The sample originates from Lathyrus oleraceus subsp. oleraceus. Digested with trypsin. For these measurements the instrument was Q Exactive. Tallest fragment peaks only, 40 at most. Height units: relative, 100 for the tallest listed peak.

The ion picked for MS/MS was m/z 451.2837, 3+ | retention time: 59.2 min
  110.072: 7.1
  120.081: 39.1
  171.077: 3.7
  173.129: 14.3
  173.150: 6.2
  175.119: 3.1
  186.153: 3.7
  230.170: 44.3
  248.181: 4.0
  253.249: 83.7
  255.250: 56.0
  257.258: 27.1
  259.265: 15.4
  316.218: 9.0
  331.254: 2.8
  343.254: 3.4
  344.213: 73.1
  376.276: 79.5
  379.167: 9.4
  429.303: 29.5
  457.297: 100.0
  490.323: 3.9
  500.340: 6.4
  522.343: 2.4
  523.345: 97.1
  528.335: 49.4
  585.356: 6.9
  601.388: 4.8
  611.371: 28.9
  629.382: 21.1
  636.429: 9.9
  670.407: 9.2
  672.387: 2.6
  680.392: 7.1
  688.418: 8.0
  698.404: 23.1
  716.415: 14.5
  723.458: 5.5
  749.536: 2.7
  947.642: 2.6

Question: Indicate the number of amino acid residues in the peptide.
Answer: A total of 8 residues.

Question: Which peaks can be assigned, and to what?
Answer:
376.276 y1+
523.345 y2+
636.429 y3+
723.458 y4+
344.213 b1+
457.297 b2+
528.335 b3+
629.382 b4+
716.415 b5+
611.371 b4-H2O+
698.404 b5-H2O+
316.218 a1+
429.303 a2+
500.340 a3+
601.388 a4+
688.418 a5+
120.081 Imm-F
230.170 whole tag

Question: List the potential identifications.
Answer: (+229.16)-NLATSLFK(+229.16)
Conf.: very high

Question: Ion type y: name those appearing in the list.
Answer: y1, y2, y3 and y4.

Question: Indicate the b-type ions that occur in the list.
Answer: b1, b2, b3, b4 and b5.

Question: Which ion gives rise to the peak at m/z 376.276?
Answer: The peak at m/z 376.276 is assigned to y1+, which represents the last residue (K), charge 1+.